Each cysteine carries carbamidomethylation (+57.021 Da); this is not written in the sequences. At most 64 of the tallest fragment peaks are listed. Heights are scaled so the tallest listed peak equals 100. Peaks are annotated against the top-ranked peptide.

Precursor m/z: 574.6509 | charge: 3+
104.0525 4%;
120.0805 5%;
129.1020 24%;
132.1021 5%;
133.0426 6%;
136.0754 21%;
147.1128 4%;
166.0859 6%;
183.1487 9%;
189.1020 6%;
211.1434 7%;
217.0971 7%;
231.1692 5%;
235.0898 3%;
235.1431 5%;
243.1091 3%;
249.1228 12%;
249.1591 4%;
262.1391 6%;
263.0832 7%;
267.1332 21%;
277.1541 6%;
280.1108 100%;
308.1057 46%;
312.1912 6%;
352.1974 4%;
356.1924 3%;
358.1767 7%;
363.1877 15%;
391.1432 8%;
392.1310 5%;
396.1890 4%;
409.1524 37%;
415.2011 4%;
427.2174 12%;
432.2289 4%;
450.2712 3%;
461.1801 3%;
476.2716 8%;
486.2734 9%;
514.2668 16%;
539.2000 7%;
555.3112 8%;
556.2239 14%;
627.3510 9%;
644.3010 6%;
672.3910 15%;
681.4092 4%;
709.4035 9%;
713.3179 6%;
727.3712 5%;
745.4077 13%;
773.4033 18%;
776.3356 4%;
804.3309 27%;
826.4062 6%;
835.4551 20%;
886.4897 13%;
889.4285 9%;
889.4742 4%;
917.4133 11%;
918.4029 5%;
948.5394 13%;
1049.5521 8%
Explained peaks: nothing assigned
Candidate: no peptide assigned
Neutral mass: 1720.931 Da

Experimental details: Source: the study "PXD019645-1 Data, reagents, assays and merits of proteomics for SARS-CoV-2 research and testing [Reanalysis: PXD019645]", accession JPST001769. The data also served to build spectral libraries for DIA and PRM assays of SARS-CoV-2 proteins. The proteins underwent trypsin digestion. Run on Orbitrap Fusion Lumos.